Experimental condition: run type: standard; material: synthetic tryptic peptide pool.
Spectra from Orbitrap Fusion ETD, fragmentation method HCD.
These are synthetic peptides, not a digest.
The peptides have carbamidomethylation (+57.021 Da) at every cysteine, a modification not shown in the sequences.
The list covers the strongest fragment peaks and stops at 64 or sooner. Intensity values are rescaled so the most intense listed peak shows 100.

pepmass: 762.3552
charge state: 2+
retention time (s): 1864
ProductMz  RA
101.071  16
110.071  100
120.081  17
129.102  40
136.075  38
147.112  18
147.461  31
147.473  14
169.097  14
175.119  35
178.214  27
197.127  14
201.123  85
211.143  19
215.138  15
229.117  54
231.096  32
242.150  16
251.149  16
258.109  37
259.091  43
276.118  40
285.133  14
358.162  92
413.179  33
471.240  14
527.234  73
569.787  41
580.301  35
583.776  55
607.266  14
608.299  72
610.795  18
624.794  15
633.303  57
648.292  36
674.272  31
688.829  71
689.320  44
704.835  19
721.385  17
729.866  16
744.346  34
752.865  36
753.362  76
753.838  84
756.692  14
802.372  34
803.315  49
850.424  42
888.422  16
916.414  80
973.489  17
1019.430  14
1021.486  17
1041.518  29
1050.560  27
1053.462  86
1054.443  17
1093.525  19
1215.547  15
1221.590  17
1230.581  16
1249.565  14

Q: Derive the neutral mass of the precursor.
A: 1522.696 Da. Working: subtract the proton mass 1.00728 from the m/z, then multiply by 2.

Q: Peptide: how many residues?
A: 13 residues in total.

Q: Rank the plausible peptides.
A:
* DIELHLESSSHQE (confidence 99%)

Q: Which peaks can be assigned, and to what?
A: Imm-Q = 101.07; Imm-H = 110.07; a2 = 201.12; b2 = 229.12; internal LH = 251.15; y2-H2O = 258.11; y2-NH3 = 259.09; y2 = 276.12; b3 = 358.16; y3 = 413.18; b4 = 471.24; y9(2+) = 527.23; a5 = 580.30; y10(2+) = 583.78; b5 = 608.30; b11(2+) = 624.79; y11(2+) = 648.29; y6 = 674.27; b12(2+) = 688.83; b12(2+) M+1 = 689.32; y12(2+) = 704.84; b6 = 721.39; p-H2O(2+) = 753.36; p-NH3(2+) = 753.84; y7 = 803.32; b7 = 850.42; y8 = 916.41; y9 = 1053.46; b10-H2O = 1093.53; b11-H2O = 1230.58

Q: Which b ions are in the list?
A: b2, b3, b4, b5, b6, b7, b11 and b12.